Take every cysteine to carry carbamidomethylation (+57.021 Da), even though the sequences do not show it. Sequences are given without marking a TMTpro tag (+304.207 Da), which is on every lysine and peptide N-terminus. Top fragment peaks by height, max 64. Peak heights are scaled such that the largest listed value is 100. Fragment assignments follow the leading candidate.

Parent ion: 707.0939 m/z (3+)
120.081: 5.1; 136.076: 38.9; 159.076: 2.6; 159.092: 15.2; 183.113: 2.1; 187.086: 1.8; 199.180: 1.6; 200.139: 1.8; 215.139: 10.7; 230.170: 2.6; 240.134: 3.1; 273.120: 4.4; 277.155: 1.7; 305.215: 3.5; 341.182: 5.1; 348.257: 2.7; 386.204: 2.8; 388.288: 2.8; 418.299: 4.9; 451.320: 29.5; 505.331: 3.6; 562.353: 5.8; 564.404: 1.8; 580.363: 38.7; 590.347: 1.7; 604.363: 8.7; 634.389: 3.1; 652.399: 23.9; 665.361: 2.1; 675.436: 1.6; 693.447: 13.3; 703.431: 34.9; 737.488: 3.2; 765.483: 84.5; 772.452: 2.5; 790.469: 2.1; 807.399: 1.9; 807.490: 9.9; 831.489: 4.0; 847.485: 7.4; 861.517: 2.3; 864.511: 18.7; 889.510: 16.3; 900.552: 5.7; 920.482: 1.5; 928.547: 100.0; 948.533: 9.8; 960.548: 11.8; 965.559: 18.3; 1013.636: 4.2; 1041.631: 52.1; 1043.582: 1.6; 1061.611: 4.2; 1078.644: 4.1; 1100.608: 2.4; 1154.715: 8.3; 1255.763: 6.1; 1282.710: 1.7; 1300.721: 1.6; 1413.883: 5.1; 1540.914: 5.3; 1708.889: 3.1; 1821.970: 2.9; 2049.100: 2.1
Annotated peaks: 451.320 (y1 +K) | 580.363 (y2 +E) | 693.447 (y3 +L) | 807.490 (y4 +N) | 864.511 (y5 +G) | 965.559 (y6 +T) | 1078.644 (y7 +I) | 418.299 (b1 +L) | 505.331 (b2 +S) | 652.399 (b3 +F) | 765.483 (b4 +L) | 928.547 (b5 +Y) | 1041.631 (b6 +L) | 1154.715 (b7 +I) | 1255.763 (b8 +T) | 562.353 (y2-H2O) | 675.436 (y3-H2O) | 790.469 (y4-NH3) | 847.485 (y5-NH3) | 948.533 (y6-NH3) | 1061.611 (y7-NH3) | 634.389 (b3-H2O) | 737.488 (a4) | 900.552 (a5) | 1013.636 (a6) | 159.076 (internal-TG) | 215.139 (internal-IT) | 273.120 (internal-TGN) | 277.155 (internal-LY) | 386.204 (internal-ITGN) | 120.081 (imm F) | 136.076 (imm Y) | 305.215 (whole tag)
Hits:
1) LSFLYLITGNLEK (prob. 0.99)
Modifications: only the fixed ones
Molecular formula: C88[13C]14H165N17[15N]4O26
Monoisotopic mass: 2118.2586 Da
Error: +0.6 ppm
Share of listed intensity explained: 78%
Bonds covered: 12 of 12
Protein: Coatomer subunit alpha (Copa, G3V6T1)
Residues: 706-718
Measured neutral mass: 2118.260 Da
Order not fixed by the main ion series: none

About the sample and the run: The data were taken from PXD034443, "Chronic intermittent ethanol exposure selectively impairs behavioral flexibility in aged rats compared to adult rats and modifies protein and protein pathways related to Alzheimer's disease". The sample is from Rattus norvegicus. Experimental condition: material: hippocampus; time: young adult (8 weeks old at start); tmt mix: ethanol gavage and water gavage rats; fraction: 10. Enzyme used for proteolysis: trypsin. Tandem mass spectra were obtained on Q Exactive HF.